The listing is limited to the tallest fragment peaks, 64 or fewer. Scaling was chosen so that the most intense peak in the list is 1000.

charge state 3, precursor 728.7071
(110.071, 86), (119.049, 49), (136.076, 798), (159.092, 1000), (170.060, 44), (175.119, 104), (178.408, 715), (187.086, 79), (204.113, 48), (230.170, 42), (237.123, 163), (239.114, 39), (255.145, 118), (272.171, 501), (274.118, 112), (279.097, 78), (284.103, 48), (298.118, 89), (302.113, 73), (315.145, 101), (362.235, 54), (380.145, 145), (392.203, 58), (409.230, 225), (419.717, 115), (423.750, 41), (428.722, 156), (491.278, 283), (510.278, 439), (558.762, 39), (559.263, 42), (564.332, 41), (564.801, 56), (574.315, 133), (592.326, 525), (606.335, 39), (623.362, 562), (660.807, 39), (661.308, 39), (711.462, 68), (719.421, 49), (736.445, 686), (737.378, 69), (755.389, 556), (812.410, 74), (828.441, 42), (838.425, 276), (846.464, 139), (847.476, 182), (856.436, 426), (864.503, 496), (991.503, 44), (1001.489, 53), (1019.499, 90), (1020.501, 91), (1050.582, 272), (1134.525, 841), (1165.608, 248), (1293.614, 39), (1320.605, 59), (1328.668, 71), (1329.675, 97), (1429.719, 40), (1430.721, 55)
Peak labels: {"175.119": "y1 +R", "272.171": "y2 +P", "409.230": "y3 +H", "510.278": "y4 +T", "623.362": "y5 +I", "736.445": "y6 +L", "864.503": "y7 +Q", "1050.582": "y8 +W", "1165.608": "y9 +D", "1328.668": "y10 +Y", "1429.719": "y11 +T", "362.235": "b1 +[TMTpro]-G", "491.278": "b2 +E", "592.326": "b3 +T", "755.389": "b4 +Y", "856.436": "b5 +T", "1019.499": "b6 +Y", "1134.525": "b7 +D", "1320.605": "b8 +W", "255.145": "y2-NH3", "392.203": "y3-NH3", "606.335": "y5-NH3", "719.421": "y6-NH3", "847.476": "y7-NH3", "423.750": "y7-H2O^2+", "574.315": "b3-H2O", "737.378": "b4-H2O", "838.425": "b5-H2O", "1001.489": "b6-H2O", "564.332": "a3", "828.441": "a5", "991.503": "a6", "239.114": "int(TH)", "274.118": "int(DW-CO)", "279.097": "int(YD)", "302.113": "int(DW)", "315.145": "int(WQ)", "380.145": "int(TYD)", "110.071": "imm H", "136.076": "imm Y", "159.092": "imm W", "1020.501": "b6 isotope", "1329.675": "y10 isotope", "1430.721": "y11 isotope"}
Candidate: [TMTpro]-GETYTYDWQLITHPR, probability 99%
Molecular formula: C94[13C]7H147N23[15N]2O29; Monoisotopic mass: 2183.0972 Da; Precursor error: +1.0 ppm; Explained intensity: 83%; Bond coverage: 14 of 14; Protein match: Dyslexia-associated protein KIAA0319-like protein (KIAA0319L, Q8IZA0); Residues: 339-353; Organism: Homo sapiens; Neutral mass: 2183.099 Da

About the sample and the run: organism=Homo sapiens. Cleavage enzyme: trypsin. Instrument = Orbitrap Fusion Lumos; fragmentation = HCD.